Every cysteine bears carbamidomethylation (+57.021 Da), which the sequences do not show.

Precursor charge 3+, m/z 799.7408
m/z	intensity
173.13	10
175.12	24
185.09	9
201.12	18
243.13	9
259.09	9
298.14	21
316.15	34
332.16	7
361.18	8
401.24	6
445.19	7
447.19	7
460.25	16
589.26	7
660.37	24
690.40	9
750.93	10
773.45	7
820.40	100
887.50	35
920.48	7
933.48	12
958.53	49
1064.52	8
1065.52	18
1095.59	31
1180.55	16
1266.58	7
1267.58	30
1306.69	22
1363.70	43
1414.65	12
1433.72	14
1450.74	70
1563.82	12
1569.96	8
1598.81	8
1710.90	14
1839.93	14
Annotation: 173.13 (a2), 175.12 (y1), 201.12 (b2), 243.13 (LE internal), 259.09 (EE internal), 298.14 (b3-H2O), 316.15 (b3), 361.18 (y3), 445.19 (SDLE internal), 460.25 (y4), 660.37 (y6), 773.45 (y7), 887.50 (y8), 920.48 (y17++), 958.53 (y9), 1095.59 (y10), 1306.69 (y12), 1363.70 (y13), 1433.72 (y14-NH3), 1450.74 (y14), 1563.82 (y15), 1710.90 (y16), 1839.93 (y17)
Hits:
  LSDLEEFISGPNHANITVVADR: 0.99
Mods: none; Calculated monoisotopic mass: 2396.1972 Da; Precursor mass error: +1.4 ppm; From protein: Clathrin heavy chain (A0A3Q0KQD5); Taxon: Schistosoma mansoni; Neutral mass: 2396.201 Da; Stretches of unproven order: L1-S2, L4-E5, P11-N12, T17-V18, A20-D21

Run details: Organism: Schistosoma mansoni. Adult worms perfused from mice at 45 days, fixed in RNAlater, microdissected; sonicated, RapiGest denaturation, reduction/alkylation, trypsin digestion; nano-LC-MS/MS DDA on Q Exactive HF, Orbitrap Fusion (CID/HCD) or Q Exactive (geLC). Proteins were proteolysed with trypsin.